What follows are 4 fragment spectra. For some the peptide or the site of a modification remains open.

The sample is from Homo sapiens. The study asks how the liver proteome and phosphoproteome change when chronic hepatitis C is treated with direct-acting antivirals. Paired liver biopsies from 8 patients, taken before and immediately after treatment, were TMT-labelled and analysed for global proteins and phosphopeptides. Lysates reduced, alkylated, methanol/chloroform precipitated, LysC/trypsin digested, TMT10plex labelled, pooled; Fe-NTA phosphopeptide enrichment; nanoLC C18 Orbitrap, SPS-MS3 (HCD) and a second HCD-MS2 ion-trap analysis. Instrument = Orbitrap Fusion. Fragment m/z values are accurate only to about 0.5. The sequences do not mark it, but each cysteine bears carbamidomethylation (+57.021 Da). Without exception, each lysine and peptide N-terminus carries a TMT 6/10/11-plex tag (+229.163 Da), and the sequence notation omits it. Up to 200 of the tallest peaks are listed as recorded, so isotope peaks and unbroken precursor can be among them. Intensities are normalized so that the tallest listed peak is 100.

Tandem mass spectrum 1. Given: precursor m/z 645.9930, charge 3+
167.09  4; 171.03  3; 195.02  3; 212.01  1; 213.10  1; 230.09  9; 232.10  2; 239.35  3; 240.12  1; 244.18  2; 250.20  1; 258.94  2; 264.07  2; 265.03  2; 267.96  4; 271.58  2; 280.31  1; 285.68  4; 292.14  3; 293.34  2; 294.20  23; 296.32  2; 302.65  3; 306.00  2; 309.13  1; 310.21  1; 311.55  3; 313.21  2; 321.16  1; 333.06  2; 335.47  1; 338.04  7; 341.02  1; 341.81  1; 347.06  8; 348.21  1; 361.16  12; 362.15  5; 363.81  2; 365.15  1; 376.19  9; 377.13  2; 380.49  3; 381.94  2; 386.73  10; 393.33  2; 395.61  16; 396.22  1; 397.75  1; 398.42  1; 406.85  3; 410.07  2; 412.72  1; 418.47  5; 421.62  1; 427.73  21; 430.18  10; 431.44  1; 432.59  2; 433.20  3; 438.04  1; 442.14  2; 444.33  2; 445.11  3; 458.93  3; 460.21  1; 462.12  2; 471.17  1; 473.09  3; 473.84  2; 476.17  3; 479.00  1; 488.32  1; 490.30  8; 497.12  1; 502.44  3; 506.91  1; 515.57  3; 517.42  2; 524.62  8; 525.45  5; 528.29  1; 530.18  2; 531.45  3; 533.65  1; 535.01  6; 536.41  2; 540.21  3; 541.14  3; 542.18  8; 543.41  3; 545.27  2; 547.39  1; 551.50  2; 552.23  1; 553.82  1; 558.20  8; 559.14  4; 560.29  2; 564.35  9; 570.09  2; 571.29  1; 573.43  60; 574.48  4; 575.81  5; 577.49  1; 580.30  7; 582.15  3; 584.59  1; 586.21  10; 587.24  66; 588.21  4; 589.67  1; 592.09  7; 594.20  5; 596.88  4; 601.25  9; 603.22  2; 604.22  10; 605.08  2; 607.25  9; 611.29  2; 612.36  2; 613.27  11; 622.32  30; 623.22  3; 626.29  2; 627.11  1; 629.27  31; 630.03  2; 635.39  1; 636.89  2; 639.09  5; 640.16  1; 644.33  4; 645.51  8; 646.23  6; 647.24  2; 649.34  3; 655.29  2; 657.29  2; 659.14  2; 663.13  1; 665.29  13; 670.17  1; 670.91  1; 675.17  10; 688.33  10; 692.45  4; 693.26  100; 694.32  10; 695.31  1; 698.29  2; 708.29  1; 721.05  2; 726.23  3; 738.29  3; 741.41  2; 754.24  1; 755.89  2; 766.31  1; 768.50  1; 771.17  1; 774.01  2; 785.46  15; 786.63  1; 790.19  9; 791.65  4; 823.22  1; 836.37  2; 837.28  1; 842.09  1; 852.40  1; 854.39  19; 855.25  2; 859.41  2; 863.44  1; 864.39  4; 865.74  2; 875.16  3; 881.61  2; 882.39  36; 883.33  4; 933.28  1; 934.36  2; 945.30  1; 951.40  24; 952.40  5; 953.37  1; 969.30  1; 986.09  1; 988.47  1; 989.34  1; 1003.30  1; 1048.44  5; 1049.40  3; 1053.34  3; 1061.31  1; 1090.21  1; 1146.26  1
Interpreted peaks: y(1) +K (376.19), y(2) +N (490.30), y(3) +P (587.24), y(3)^2 (294.20), y(4) +T (688.33), y(5) +P (785.46), b(5) (693.26), b(6) +P (790.19), y(6)-H3PO4 (854.39), y(6)-H3PO4^2 (427.73), y(7)-H3PO4 (951.40), b(4)-H2O (604.22), a(5) (665.29), y(9)-H3PO4^2 or y(8)^2 (573.43), b(4) or y(9)^2 (622.32), y(3) isotope (588.21), b(4)-H2O isotope (605.08), b(5) isotope (694.32), y(5) isotope (786.63), y(6)-H3PO4 isotope (855.25)
Candidate peptides: {"M(ox)TGSAPPPS(ph)PTPNK": 0.99}

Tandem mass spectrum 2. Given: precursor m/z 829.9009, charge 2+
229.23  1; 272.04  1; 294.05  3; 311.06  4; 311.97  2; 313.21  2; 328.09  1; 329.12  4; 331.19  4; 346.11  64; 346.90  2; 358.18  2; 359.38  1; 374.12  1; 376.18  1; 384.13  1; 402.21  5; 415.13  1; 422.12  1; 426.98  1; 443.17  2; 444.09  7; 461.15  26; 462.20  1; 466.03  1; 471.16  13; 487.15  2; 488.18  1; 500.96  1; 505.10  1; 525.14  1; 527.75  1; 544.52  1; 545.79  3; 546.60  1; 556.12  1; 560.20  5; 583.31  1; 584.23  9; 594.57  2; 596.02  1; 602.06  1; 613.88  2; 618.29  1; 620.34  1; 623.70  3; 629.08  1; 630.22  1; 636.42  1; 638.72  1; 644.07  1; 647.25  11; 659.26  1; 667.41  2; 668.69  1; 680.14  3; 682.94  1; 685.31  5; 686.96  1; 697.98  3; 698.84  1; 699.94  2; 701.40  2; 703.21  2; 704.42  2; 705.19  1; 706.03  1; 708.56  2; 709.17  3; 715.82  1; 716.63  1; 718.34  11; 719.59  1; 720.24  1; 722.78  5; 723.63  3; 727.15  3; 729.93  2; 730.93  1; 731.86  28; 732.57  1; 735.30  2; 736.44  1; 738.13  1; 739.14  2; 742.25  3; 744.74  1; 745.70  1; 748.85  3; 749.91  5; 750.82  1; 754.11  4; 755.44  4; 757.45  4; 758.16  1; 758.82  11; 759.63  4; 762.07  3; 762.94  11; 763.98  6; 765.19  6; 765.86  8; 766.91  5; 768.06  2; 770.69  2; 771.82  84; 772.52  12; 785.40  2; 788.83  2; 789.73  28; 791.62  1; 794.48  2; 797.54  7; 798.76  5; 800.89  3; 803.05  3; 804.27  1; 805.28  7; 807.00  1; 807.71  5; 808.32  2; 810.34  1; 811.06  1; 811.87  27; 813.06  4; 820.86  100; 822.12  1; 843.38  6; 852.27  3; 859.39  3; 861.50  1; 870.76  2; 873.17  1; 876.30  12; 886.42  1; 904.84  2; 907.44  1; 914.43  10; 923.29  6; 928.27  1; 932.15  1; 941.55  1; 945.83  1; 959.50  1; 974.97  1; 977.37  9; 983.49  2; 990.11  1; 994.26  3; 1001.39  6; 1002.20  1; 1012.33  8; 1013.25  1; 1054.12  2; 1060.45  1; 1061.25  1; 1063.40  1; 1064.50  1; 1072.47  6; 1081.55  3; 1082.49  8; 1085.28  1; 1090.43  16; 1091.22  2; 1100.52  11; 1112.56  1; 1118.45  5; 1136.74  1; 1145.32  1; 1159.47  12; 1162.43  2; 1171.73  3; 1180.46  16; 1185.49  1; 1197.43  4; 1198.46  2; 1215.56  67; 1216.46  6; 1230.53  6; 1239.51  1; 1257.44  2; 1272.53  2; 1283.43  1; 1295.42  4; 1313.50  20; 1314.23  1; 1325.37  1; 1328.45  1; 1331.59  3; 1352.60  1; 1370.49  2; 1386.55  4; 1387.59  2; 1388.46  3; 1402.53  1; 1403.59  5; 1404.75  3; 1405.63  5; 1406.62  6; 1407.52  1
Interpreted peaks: y(3) +GNR (346.11), y(4) +D (461.15), y(5) +V (560.20), y(6) +S (647.25), y(7) +A (718.34), y(9) +SA (876.30), y(10) +T (977.37), y(11) +L (1090.43), y(12) +S(ph) (1257.44), b(1) +T (331.19), b(2) +A (402.21), b(8) (1012.33), b(11) +SVD (1313.50), y(3)-NH3 (329.12), y(4)-NH3 (444.09), y(9)-NH3 (859.39), y(11)-H2O (1072.47), y(12)-H3PO4 (1159.47), y(13)-H3PO4 (1230.53), b(3)-H3PO4 (471.16), b(4)-H3PO4 (584.23), b(5)-H3PO4 (685.31), b(6)-H2O (852.27), b(7)-H3PO4 (843.38), b(7)-H2O (923.29), b(8)-H3PO4 (914.43), b(9)-H3PO4 (1001.39), b(10)-H3PO4 (1100.52), b(10)-H2O (1180.46), b(11)-H3PO4 (1215.56), b(12)-H3PO4 (1272.53), b(13)-H3PO4 (1386.55), parent-H2O^2 (820.86), y(4) isotope (462.20), b(9)-H3PO4 isotope (1002.20), b(8) isotope (1013.25), b(11)-H3PO4 isotope (1216.46), b(13)-H3PO4 isotope (1387.59)
Candidate peptides: {"TAS(ph)LTSAASVDGNR": 0.98}

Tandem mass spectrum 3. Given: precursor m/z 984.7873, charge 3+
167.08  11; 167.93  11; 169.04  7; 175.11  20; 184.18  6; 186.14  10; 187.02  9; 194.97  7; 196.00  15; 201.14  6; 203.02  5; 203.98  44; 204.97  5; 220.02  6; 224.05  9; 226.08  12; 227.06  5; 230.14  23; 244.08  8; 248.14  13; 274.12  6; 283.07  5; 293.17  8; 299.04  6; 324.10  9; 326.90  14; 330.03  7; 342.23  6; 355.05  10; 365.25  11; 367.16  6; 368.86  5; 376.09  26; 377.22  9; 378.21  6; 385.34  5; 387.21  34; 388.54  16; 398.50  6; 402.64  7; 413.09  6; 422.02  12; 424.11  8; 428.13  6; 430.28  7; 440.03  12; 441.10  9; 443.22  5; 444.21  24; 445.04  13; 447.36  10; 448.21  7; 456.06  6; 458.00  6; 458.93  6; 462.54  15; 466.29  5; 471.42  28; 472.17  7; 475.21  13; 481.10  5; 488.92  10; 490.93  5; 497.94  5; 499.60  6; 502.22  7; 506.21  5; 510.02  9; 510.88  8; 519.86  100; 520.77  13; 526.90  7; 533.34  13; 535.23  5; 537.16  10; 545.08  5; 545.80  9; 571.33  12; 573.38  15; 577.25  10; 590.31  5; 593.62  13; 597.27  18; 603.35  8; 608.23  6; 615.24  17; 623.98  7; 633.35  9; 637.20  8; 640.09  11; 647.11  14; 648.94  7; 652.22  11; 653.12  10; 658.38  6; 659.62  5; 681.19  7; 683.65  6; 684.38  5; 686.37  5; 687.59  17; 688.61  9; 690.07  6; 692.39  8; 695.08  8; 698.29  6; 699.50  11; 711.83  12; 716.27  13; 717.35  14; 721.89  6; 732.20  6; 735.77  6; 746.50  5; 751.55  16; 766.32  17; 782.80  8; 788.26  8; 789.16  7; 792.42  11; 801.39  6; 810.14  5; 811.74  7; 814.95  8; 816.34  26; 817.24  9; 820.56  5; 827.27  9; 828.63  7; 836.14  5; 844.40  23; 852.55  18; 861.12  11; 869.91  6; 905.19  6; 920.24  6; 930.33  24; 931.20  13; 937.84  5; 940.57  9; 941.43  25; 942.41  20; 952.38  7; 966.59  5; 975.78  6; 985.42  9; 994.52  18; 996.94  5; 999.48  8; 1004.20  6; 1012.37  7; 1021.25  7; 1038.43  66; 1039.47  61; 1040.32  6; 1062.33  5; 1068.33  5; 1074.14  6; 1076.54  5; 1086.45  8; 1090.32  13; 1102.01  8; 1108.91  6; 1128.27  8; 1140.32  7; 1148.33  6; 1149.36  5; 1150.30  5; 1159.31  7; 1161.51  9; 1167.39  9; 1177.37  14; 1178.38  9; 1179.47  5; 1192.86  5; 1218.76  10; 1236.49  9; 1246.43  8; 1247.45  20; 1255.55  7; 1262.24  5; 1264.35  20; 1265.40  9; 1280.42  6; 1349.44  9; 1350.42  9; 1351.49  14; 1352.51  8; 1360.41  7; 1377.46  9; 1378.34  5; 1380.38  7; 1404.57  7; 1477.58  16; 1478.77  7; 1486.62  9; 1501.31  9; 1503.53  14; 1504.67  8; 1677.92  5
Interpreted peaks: y(1) +R (175.11), y(2) +V (274.12), y(3) +L (387.21), y(4) +D (502.22), y(5) +L (615.24), y(6) +T (716.27), y(7) +Q (844.40), y(8) +P (941.43), y(8)^2 (471.42), y(9) +P (1038.43), y(9)^2 (519.86), y(14)^2 (788.26), b(2) +VD (444.21), b(5) +ENE (816.34), b(6) +N (930.33), b(7) +C (1090.32), b(8) +S (1177.37), b(10) +SL (1377.46), y(5)-H2O (597.27), y(6)-H2O (698.29), b(9)-NH3 (1247.45), b(12)-H2O^2 (792.42), a(9) or y(11)-H2O (1236.49), b(5) isotope (817.24), b(6) isotope (931.20), b(8) isotope (1178.38), b(10) isotope (1378.34)
Candidate peptides: {"VDENENCSSLGS(ph)PSEPPQTLDLVR": 0.80, "VDENENCSSLGSPS(ph)EPPQTLDLVR": 0.20}
Positional isomers that this scan does not fully resolve.

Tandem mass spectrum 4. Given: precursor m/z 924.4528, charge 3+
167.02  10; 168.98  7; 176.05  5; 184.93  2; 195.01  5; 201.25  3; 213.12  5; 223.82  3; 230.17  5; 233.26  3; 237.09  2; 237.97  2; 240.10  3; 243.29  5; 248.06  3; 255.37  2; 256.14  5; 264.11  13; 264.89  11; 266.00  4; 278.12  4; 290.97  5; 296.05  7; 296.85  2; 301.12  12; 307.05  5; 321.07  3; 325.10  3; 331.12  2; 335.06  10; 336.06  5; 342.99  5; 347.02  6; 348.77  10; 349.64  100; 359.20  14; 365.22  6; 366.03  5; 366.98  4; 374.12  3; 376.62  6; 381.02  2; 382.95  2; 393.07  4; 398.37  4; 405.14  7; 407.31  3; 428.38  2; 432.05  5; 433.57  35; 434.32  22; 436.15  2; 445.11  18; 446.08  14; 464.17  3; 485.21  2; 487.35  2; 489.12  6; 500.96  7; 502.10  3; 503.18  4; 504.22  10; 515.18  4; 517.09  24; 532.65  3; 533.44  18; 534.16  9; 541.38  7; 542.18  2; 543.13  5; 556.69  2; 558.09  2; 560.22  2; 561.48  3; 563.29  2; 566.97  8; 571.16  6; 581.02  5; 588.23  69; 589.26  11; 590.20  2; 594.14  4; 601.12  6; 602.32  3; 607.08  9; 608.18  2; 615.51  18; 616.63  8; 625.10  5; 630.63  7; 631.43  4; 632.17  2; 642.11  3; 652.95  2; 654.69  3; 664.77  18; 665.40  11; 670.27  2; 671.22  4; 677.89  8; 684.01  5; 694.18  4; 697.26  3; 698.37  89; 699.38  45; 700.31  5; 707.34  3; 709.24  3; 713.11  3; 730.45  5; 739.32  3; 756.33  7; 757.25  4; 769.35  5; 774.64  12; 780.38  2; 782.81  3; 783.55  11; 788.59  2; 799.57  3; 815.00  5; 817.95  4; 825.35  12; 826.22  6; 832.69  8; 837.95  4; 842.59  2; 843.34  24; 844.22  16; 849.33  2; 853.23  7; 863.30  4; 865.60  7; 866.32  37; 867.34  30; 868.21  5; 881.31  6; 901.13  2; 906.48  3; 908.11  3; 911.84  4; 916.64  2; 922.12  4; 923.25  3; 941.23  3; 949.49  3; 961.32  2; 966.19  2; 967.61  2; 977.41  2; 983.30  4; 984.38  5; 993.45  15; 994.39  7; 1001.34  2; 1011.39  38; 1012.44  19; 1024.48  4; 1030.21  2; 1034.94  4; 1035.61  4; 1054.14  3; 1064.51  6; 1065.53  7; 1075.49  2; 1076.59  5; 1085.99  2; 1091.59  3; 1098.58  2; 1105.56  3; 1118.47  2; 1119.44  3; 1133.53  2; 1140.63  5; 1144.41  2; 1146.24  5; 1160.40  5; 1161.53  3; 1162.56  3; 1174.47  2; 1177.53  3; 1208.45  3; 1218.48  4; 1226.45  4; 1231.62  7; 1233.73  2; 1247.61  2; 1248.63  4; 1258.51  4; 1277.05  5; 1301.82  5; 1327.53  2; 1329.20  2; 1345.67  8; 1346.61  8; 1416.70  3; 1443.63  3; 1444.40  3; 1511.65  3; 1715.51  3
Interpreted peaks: y(2) +QK (504.22), y(3)^2 +P (301.12), y(4) +P (698.37), y(4)^2 (349.64), y(5) +A (769.35), y(6) +P (866.32), y(6)^2 (433.57), y(8) +PT (1064.51), y(10)^2 +PS(ph) (664.77), y(13)^2 +S(ph)PA (832.69), b(1) +E (359.20), b(3) +SA (517.09), b(4) +A (588.23), b(6) +PA (756.33), b(7) +S (843.34), b(9) +PA (1011.39), b(13) (1443.63), y(7)-H2O (949.49), y(9)-H3PO4 (1133.53), y(13)-H3PO4^2 (783.55), b(7)-H2O (825.35), b(9)-H2O (993.45), b(11)-H3PO4 (1177.53), b(12)-H2O^2 (677.89), b(13)-H3PO4 (1345.67), a(1) (331.12), y(4) isotope (699.38), b(7)-H2O isotope (826.22), b(7) isotope (844.22), b(9)-H2O isotope (994.39), b(9) isotope (1012.44), b(13)-H3PO4 isotope (1346.61)
Candidate peptides: {"ESAAPASPAPS(ph)PAPS(ph)PTPAPPQK": 0.80, "ESAAPASPAPS(ph)PAPSPT(ph)PAPPQK": 0.15}
Positional isomers that this scan does not fully resolve.